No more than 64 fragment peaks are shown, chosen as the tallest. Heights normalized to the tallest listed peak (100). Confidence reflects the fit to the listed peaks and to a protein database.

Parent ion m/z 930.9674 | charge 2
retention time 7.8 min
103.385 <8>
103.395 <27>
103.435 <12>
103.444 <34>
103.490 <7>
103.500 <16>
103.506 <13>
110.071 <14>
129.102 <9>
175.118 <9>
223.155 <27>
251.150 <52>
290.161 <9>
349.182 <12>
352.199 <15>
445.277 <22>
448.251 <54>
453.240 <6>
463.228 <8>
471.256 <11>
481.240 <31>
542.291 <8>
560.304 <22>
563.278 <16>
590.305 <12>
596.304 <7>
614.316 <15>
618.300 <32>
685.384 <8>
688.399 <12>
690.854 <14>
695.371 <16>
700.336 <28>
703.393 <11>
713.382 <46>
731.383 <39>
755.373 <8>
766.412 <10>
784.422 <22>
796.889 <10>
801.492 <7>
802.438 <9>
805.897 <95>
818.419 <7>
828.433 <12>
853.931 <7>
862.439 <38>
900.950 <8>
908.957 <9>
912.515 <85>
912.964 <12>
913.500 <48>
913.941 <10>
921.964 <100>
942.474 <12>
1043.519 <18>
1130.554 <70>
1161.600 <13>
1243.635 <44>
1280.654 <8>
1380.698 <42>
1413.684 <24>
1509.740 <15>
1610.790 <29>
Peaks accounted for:
175.12 → y1 +R
349.18 → y3 +SS
448.25 → y4 +V
563.28 → y5 +D
700.34 → y6 +H
828.43 → y7 +K
942.47 → y8 +N
1043.52 → y9 +T
1130.55 → y10 +S
1243.64 → y11 +L
1380.70 → y12 +H
690.85 → y12++
1509.74 → y13 +E
755.37 → y13++
1610.79 → y14 +T
805.90 → y14++
862.44 → y15++ +L
251.15 → b2 +HL
352.20 → b3 +T
481.24 → b4 +E
618.30 → b5 +H
731.38 → b6 +L
818.42 → b7 +S
1161.60 → b10 +TNK
1413.68 → b12 +HD
796.89 → y14-H2O++
853.93 → y15-NH3++
463.23 → b4-H2O
1280.65 → b11-H2O
223.16 → a2
590.31 → a5
703.39 → a6
921.96 → precursor-H2O++
110.07 → imm. H
Proposed sequence: HLTEHLSTNKHDVSSR (high, 99%)
PTMs: none; Formula: C77H125N27O27; Calculated monoisotopic mass: 1859.9238 Da; Share of listed intensity explained: 64%; Backbone bonds with an ion: 14 of 15; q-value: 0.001; Protein: Small ribosomal subunit protein uS15 (rpsO, B2UNB0); Termini: one end was not made by the enzyme; Order taken from the database: none

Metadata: The sample was sourced from Akkermansia muciniphila ATCC BAA-835. Sample conditions: strain: MucT (ATCC BAA-835); material: cells; medium: basal medium; treatment: vehicle control; time: 12 h. The protease used was trypsin. The fragmentation method was HCD, and the measurements were made on Orbitrap Exploris 480.